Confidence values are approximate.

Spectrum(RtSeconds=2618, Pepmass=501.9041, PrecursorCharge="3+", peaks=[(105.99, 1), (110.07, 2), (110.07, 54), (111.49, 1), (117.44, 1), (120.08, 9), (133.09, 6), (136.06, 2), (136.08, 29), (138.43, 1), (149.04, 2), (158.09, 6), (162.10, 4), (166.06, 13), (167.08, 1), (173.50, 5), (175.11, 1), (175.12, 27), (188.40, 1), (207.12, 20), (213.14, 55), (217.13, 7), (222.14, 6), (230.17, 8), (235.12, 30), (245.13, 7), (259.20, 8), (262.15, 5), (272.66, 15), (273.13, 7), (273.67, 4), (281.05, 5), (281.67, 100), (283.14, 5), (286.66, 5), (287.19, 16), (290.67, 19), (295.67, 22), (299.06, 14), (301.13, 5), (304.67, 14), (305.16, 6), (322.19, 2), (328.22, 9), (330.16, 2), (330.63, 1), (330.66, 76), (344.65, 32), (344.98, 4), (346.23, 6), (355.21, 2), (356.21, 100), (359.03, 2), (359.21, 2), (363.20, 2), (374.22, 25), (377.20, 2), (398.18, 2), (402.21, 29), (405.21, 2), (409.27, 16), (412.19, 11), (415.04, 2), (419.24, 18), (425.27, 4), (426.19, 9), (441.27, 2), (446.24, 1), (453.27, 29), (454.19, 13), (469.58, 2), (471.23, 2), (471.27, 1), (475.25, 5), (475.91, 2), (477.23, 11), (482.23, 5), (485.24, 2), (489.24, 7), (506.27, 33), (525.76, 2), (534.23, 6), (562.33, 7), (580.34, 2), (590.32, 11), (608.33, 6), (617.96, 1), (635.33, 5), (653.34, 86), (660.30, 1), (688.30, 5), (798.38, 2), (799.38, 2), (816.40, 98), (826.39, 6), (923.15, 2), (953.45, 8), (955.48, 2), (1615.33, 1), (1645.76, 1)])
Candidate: (+229.16)-GS(+79.97)PHYFSPFR
Conf.: 99%
Calculated mass: 1502.6911 Da
Precursor mass error: -0.4 ppm
Intensity explained: 58%
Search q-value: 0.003
From protein: Serine/arginine-rich splicing factor 9 (SRSF9, Q13242)
Protein positions: 210-219
Residues the ladder does not order: none
Peak assignments:
ion	m/z
immonium H	110.07
immonium F	120.08
immonium Y	136.08
y1-17	158.09
y1	175.12
int(PH-28)	207.12
whole tag	230.17
int(PH)	235.12
y4-17^2	245.13
a1	259.20
int(HY-28)	273.13
b1	287.19
b4-98^2	295.67
int(HY)	301.13
y2-17	305.16
y2	322.19
b4^2	344.65
b2-98	356.21
b5-98^2	377.20
int(PHY)	398.18
y3-17	402.21
y3	419.24
b3-98	453.27
b2	454.19
y7^2	477.23
y4-17	489.24
y4	506.27
y8^2	525.76
b7-18^2	534.23
b4-98	590.32
y5-18	635.33
y5	653.34
a4	660.30
b4	688.30
y6-17	799.38
y6	816.40

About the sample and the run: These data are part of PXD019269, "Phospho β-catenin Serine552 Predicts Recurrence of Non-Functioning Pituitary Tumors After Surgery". This one is from Homo sapiens. Recorded for this sample: material: pituitary tumour tissue; clinical group: non-functioning pituitary tumour; extract: TiO2 phosphopeptide enrichment; tmt channels: non-invasive/non-recurrent (126), invasive (127, 129), recurrent (130); fraction: bRPLC fraction 8. Digestion of the proteins employed trypsin. Which instrument and fragmentation? LTQ Orbitrap and HCD.